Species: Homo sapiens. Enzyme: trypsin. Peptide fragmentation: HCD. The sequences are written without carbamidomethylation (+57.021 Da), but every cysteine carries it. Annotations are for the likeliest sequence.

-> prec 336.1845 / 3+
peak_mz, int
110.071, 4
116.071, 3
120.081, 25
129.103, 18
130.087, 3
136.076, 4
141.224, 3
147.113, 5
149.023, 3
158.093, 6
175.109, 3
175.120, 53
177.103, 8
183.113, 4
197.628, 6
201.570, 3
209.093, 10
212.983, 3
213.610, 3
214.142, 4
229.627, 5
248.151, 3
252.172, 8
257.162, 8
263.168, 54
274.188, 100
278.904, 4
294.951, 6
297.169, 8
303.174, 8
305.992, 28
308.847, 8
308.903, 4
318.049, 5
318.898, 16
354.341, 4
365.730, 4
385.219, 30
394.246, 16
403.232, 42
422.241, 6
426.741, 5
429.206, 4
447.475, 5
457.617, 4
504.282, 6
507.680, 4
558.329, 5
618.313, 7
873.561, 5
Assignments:
175.120 → y1 +R
274.188 → y2 +V
403.232 → y3 +E
504.282 → y4 +T
158.093 → y1-17
257.162 → y2-17
385.219 → y3-18
Likeliest peptide: M(ox)KLNTEVR, leaning, 80%; M(ox)KINTEVR, doubtful, 20%
Measured neutral mass: 1005.532 Da